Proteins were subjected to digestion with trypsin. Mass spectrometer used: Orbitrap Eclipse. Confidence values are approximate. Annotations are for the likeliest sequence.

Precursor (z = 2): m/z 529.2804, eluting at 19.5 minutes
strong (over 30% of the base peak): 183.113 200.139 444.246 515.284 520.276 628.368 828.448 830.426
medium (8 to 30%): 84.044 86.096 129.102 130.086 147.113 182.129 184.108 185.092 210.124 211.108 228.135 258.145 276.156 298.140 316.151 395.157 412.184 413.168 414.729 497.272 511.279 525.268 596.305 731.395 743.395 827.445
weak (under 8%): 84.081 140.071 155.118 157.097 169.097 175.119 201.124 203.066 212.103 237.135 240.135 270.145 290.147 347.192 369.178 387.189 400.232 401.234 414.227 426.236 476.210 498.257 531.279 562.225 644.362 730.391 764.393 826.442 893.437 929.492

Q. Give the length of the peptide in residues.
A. It contains 10 residues.

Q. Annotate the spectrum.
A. 84.04 [imm. E-H2O]; 84.08 [imm. K-NH3]; 86.10 [imm. L/I]; 129.10 [y1-H2O]; 130.09 [y1-NH3]; 147.11 [y1]; 169.10 [int AP]; 200.14 [a2]; 203.07 [int SD]; 210.12 [b2-H2O]; 211.11 [b2-NH3]; 228.14 [b2]; 240.14 [int APA]; 258.15 [y5 2+]; 276.16 [y2]; 298.14 [b3-NH3]; 316.15 [int SDI]; 347.19 [y3]; 369.18 [int APAE]; 387.19 [int SDIA]; 412.18 [b4-H2O]; 413.17 [b4-NH3]; 426.24 [y4-H2O]; 444.25 [y4]; 497.27 [y5-H2O]; 498.26 [y5-NH3]; 515.28 [y5]; 520.28 [precursor-H2O 2+]; 525.27 [b5-H2O]; 596.31 [b6-H2O]; 628.37 [y6]; 743.40 [y7]; 764.39 [b8-H2O]; 830.43 [y8]; 893.44 [b9-H2O]; 929.49 [y9]

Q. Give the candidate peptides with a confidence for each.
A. QVSDIAPAEK
Est. probability: 0.99
Competing matches: none close